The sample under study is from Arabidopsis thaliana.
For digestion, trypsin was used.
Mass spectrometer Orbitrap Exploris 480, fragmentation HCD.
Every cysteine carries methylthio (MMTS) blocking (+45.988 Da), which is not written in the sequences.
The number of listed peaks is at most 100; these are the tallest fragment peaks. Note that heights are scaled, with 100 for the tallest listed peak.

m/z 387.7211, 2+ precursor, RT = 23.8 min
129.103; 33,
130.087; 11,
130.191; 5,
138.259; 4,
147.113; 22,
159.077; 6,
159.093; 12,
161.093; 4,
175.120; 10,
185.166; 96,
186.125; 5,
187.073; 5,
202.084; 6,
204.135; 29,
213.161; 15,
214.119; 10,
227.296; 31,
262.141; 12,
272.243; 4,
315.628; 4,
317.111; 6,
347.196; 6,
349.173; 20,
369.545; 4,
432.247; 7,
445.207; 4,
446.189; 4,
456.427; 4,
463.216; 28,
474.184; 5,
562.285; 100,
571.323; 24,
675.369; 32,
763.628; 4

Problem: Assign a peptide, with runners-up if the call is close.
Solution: {"VIVNSDK": "99%"}

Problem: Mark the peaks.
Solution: [(562.29, "y5"), (185.17, "a2"), (129.10, "y1-H2O"), (675.37, "y6"), (463.22, "y4"), (147.11, "y1"), (349.17, "y3"), (213.16, "b2"), (262.14, "y2"), (130.09, "y1-NH3"), (214.12, "internal VN"), (202.08, "internal NS"), (317.11, "internal NSD"), (186.13, "internal VN-CO"), (446.19, "y4-NH3"), (445.21, "y4-H2O")]

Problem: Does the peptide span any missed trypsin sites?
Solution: The peptide contains none.

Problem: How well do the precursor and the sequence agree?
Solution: The m/z calculates to 387.7214, so the error is -0.9 ppm.

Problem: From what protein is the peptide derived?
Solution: Jasmonate-induced oxygenase 2 (JOX2, Q9FFF6), residues 303 to 309 (shared; other genes: 2).